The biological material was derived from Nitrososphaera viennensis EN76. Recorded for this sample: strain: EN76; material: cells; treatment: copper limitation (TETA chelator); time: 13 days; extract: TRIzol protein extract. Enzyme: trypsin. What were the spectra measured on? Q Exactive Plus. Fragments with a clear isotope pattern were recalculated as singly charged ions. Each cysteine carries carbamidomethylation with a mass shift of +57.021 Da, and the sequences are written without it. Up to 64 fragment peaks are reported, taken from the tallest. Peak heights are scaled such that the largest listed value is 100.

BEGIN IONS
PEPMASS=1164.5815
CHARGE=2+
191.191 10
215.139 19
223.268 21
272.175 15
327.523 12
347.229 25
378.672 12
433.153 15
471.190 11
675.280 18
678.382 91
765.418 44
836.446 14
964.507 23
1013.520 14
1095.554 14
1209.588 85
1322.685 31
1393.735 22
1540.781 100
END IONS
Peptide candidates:
1. EIMDWLFAINMQASPYATVK [fairly high, 90%]
Modifications: none
Elemental formula: C107H162N24O30S2
Theoretical neutral mass: 2327.1330 Da
Error: +6.6 ppm
Explained intensity: 86%
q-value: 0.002
Source protein: Alpha/beta hydrolase fold protein (yisY, A0A060HN94)
Species: Nitrososphaera viennensis
What each peak is: 347.229 -> y3 | 678.382 -> y6 | 765.418 -> y7 | 836.446 -> y8 | 964.507 -> y9 | 1095.554 -> y10 | 1209.588 -> y11 | 1322.685 -> y12 | 1393.735 -> y13 | 1540.781 -> y14 | 675.280 -> b5 | 471.190 -> b4-H2O | 215.139 -> a2 | 433.153 -> int. MDW